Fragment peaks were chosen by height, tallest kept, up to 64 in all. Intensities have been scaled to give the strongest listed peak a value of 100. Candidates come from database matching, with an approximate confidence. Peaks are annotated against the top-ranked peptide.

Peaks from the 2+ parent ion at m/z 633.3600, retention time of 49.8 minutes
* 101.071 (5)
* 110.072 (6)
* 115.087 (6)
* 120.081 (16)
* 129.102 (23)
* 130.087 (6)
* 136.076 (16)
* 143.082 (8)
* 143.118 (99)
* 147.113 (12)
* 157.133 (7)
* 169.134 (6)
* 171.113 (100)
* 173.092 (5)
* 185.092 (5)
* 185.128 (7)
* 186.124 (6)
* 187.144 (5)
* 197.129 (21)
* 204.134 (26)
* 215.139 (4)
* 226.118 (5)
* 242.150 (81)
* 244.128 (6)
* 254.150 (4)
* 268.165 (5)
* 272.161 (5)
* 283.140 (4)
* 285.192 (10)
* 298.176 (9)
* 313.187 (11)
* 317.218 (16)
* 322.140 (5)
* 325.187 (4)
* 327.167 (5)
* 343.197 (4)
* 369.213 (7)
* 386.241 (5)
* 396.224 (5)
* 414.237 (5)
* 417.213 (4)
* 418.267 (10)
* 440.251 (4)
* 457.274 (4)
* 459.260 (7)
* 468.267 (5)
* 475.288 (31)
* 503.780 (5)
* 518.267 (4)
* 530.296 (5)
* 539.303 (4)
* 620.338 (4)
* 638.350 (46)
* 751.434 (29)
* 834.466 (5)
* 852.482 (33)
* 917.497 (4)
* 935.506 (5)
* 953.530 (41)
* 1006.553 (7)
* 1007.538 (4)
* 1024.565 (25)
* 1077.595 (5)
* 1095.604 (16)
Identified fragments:
147.11  y1
204.13  y2
317.22  y3
418.27  y4
475.29  y5
638.35  y6
751.43  y7
852.48  y8
953.53  y9
1024.57  y10
1095.60  y11
171.11  b2
242.15  b3
313.19  b4
414.24  b5
129.10  y1-H2O
130.09  y1-NH3
186.12  y2-H2O
457.27  y5-H2O
620.34  y6-H2O
834.47  y8-H2O
468.27  y9-H2O++
1006.55  y10-H2O
1007.54  y10-NH3
503.78  y10-H2O++
1077.60  y11-H2O
539.30  y11-H2O++
396.22  b5-H2O
143.12  a2
285.19  a4
386.24  a5
115.09  int AA-CO
143.08  int AA
157.13  int LA-CO
173.09  int AT
185.13  int LA
187.14  int TL-CO
197.13  int TL-H2O
215.14  int TL
226.12  int AAT-H2O
244.13  int AAT
254.15  int GTL-H2O
272.16  int GTL
322.14  int YGT
136.08  imm(Y)
Assignment: GLAATTLYGTLGK
Estimated probability: 0.99
Matched intensity: 88%; Cleavages seen: 11 of 12; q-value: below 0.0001

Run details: Taxon: Maribacter sp. MAR_2009_72. Recorded for this sample: strain: MAR_2009_72 (DSM 29384); material: cells; medium: HaHa_100V with 0.3 g/L casamino acids; treatment: galactose; dose: 2 g/L; time: harvest at OD600 0.25. enzyme=trypsin. Spectra were recorded on Q Exactive HF using HCD fragmentation.